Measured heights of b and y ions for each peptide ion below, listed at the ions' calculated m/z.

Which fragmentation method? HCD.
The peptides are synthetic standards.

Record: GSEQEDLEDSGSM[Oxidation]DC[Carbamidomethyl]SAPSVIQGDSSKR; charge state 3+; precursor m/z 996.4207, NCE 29
145.061	4	b2
175.119	11	y1
274.103	8	b3
389.196	6	y7++
402.162	10	b4
445.738	14	y8++
477.278	21	y4
495.272	5	y9++
531.205	11	b5
587.315	100	y11++
592.305	8	y5
622.833	14	y12++
646.231	6	b6
649.326	33	y6
746.365	11	y14++
759.316	10	b7
777.385	42	y7
803.878	5	y15++
877.396	5	y16++
890.469	33	y8
920.912	5	y17++
949.423	15	y18++
989.537	11	y9
992.939	35	y19++
1050.452	41	y20++
1076.569	7	y10
1114.973	31	y21++
1171.515	20	y22++
1173.622	66	y11
1229.029	32	y23++
1244.659	8	y12
1293.550	28	y24++
1331.691	10	y13
1357.579	7	y25++
1491.722	12	y14

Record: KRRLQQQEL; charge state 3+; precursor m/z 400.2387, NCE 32
132.102	33	y1
221.156	1	b3++
277.698	2	b4++
341.727	24	b5++
405.756	75	b6++
441.304	2	b3
469.786	100	b7++
534.307	53	b8++
554.389	2	b4
682.447	1	b5
810.506	3	b6

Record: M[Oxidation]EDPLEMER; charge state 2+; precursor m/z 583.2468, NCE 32
175.119	36	y1
277.085	11	b2
304.162	7	y2
387.694	11	y6++
392.112	19	b3
435.202	12	y3
564.245	17	y4
677.329	8	y5
774.381	100	y6
889.408	31	y7
1018.451	10	y8

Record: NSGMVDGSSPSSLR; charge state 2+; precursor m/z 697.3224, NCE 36
175.119	12	y1
202.082	67	b2
259.104	68	b3
288.203	3	y2
367.196	1	y7++
375.235	2	y3
390.144	13	b4
462.267	2	y4
489.213	1	b5
559.320	25	y5
646.352	17	y6
733.384	12	y7
790.405	88	y8
905.432	100	y9
1004.501	57	y10
1135.541	9	y11
1192.563	14	y12
1279.595	1	y13

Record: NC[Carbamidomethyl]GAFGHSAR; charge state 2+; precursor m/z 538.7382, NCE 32
175.119	10	y1
246.156	4	y2
264.138	1	y5++
275.081	39	b2
332.102	19	b3
333.188	14	y3
337.672	6	y6++
373.191	4	y7++
401.701	7	y8++
403.139	11	b4
470.247	12	y4
481.717	32	y9++
527.268	45	y5
674.337	54	y6
744.288	2	b7
745.374	21	y7
802.395	100	y8
962.426	5	y9

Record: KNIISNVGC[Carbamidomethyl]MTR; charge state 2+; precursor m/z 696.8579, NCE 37
175.119	29	y1
243.145	16	b2
276.167	5	y2
356.229	23	b3
407.207	2	y3
469.313	5	b4
567.238	3	y4
624.259	27	y5
723.328	13	y6
837.371	20	y7
924.403	100	y8
1037.487	70	y9
1150.571	33	y10
1264.614	30	y11

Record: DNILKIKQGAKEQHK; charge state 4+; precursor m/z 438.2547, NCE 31
147.113	34	y1
206.619	2	y3++
230.077	97	b2
271.140	2	y4++
284.172	12	y2
335.188	4	y5++
343.161	14	b3
351.865	5	y9+++
370.706	5	y6++
389.560	15	y10+++
399.217	24	y7++
412.230	11	y3
432.258	41	y11+++
456.245	4	b4
463.246	25	y8++
469.953	100	y12+++
507.647	63	y13+++
527.294	34	y9++
535.302	11	b14+++
545.662	11	y14+++
583.836	61	y10++
584.340	43	b5
647.883	47	y11++
669.368	8	y5
697.424	6	b6
704.425	20	y12++
740.405	2	y6
797.426	9	y7
925.485	5	y8
1053.580	2	y9

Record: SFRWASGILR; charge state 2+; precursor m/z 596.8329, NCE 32
175.119	100	y1
235.108	20	b2
288.203	7	y2
391.209	33	b3
396.693	4	b7++
401.287	3	y3
453.235	4	b8++
458.309	10	y4
479.783	13	y8++
509.777	2	b9++
545.341	24	y5
553.317	5	y9++
577.288	5	b4
616.378	51	y6
648.325	6	b5
735.357	4	b6
792.379	26	b7
802.457	78	y7
905.463	45	b8
1018.547	38	b9